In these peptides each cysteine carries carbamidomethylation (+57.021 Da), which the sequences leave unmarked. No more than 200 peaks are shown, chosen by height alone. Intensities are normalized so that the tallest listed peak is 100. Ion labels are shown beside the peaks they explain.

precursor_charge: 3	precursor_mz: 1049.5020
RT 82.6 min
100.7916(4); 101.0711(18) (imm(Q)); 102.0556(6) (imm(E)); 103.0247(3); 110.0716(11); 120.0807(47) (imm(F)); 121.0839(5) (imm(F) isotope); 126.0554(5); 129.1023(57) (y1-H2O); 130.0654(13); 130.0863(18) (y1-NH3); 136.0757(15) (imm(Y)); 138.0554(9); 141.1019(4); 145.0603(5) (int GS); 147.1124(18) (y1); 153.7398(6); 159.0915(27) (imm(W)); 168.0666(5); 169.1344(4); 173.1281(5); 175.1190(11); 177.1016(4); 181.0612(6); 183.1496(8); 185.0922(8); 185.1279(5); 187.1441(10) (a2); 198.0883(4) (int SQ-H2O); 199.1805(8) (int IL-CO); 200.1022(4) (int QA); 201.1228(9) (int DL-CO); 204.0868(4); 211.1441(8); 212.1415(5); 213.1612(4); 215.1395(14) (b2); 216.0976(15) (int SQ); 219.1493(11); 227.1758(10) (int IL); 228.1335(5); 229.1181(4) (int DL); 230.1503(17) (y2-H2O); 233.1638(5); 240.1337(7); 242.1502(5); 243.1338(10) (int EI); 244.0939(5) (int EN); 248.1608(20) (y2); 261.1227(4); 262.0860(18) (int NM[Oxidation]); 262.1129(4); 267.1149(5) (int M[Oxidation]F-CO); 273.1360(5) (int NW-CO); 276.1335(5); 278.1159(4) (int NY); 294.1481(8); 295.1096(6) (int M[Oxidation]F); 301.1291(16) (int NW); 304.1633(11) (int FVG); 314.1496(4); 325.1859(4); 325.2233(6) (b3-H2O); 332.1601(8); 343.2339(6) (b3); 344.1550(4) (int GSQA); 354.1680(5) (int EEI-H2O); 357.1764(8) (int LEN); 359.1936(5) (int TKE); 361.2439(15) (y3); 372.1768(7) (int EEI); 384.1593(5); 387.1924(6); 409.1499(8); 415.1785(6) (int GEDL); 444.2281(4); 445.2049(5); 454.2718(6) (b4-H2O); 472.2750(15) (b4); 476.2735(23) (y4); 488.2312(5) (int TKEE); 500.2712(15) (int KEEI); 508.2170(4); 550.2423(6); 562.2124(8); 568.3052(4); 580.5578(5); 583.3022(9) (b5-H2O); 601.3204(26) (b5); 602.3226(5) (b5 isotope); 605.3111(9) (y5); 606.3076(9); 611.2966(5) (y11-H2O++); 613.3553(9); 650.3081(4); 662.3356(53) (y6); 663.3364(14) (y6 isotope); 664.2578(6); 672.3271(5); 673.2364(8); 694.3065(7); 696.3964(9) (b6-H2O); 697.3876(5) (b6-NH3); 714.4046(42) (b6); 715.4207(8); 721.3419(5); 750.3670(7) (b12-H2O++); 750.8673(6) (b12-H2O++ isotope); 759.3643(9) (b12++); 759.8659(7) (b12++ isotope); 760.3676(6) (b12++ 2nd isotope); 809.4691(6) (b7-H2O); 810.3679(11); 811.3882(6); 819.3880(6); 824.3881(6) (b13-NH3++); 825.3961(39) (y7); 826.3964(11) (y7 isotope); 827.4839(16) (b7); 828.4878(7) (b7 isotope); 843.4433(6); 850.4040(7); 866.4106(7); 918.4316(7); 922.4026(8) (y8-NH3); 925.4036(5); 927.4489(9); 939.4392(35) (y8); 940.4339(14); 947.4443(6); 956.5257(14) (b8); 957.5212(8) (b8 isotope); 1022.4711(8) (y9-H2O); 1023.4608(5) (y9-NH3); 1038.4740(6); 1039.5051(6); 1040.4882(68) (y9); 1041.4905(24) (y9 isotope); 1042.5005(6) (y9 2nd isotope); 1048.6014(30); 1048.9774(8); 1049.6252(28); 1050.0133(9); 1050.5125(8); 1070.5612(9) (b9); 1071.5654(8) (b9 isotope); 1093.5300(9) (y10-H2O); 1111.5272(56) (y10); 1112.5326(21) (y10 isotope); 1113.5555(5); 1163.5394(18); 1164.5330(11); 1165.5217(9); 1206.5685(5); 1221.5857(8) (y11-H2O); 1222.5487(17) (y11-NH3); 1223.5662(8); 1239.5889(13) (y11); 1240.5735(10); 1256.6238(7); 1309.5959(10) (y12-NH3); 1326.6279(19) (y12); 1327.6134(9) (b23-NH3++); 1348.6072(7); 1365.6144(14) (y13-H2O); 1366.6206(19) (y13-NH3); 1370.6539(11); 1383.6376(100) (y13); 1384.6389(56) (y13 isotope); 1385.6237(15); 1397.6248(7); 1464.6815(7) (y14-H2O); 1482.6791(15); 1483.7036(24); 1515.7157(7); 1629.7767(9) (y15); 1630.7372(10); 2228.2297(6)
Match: LTKEEILENWNM[Oxidation]FVGSQATNYGEDLTK
Probability: 99%
Mods: oxidation on M12
Chemical formula: C138H212N34O48S
Monoisotopic mass: 3145.4914 Da
Intensity explained: 67%
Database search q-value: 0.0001
Organism: Homo sapiens
Order taken from the database: L1-T2, W10-M12, F13-V14

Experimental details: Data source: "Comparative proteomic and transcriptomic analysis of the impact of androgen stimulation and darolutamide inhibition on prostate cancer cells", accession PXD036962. The sample is from Homo sapiens. Sample conditions: strain: VCaP; material: prostate cancer cell line. The protein sample was treated with trypsin for digestion. Fragmentation: HCD; instrument: Q Exactive Plus.